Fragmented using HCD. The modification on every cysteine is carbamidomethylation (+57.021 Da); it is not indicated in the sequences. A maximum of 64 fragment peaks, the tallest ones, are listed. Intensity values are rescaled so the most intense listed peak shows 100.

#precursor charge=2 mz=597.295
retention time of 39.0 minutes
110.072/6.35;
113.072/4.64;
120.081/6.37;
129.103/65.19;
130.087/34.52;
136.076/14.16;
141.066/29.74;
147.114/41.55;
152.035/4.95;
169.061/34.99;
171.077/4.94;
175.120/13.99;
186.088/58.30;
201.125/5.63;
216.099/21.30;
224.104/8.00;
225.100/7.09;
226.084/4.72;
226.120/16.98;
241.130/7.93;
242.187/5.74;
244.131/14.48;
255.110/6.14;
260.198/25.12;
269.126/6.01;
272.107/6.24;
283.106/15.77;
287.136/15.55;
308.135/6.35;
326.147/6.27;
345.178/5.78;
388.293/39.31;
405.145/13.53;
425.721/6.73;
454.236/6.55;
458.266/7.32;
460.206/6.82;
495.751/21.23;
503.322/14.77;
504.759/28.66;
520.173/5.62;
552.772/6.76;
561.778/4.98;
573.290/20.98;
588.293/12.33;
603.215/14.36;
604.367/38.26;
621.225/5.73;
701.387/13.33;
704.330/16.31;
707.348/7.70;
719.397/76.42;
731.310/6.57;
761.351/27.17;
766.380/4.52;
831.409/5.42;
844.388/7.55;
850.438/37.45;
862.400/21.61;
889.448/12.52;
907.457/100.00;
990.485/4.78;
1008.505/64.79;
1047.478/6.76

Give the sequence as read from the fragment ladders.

With a charge of 2+, the precursor at m/z 597.295 amounts to 1192.575 Da as a neutral molecule.

y series from the C-terminal end, starting value H2O + H+ (19.018):
y1 147.114: +128.096 = K
y2 260.198: +113.084 = L/I
y3 388.293: +128.095 = K
y4 503.322: +115.029 = D
y5 604.367: +101.045 = T
y6 719.397: +115.030 = D
y7 850.438: +131.041 = M
y8 907.457: +57.019 = G
y9 1008.505: +101.048 = T
From the end of the y ladder to the whole peptide (MH+): 185.08 = a gap (could be A + N, or G + Q, in either order)

The b ions, taken from the N-terminus, build up from a proton (1.007):
b2 186.088: +185.081 = a gap (could be A + N, or G + Q, in either order)
b3 287.136: +101.048 = T
b? 1047.478: +760.342 = a gap of unknown composition
The last b ion falls 128.09 short of MH+ minus water, which corresponds to K

That gives (185.081 Da)TGMDTDKLK; these steps do not settle the rest. I and L are not distinguished.

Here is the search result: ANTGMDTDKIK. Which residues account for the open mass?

185.081: AN, 185.080 by calculation
Its calculated mass is 1192.576 Da, and the precursor gives 1192.575.

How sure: 0.99
Ion assignments:
| m/z | ion |
|---|---|
| 147.11 | y1+ |
| 260.20 | y2+ |
| 388.29 | y3+ |
| 503.32 | y4+ |
| 604.37 | y5+ |
| 719.40 | y6+ |
| 850.44 | y7+ |
| 425.72 | y7++ |
| 907.46 | y8+ |
| 454.24 | y8++ |
| 1008.51 | y9+ |
| 504.76 | y9++ |
| 561.78 | y10++ |
| 186.09 | b2+ |
| 287.14 | b3+ |
| 1047.48 | b10+ |
| 129.10 | y1-H2O+ |
| 130.09 | y1-NH3+ |
| 242.19 | y2-H2O+ |
| 701.39 | y6-H2O+ |
| 889.45 | y8-H2O+ |
| 495.75 | y9-H2O++ |
| 552.77 | y10-H2O++ |
| 169.06 | b2-NH3+ |
| 269.13 | b3-H2O+ |
| 326.15 | b4-H2O+ |
| 588.29 | precursor-H2O++ |
| 216.10 | internal NT |
| 244.13 | internal DK |
| 345.18 | internal TDK |
| 405.15 | internal TGMD |
| 458.27 | internal TDKI |
| 460.21 | internal DTDK |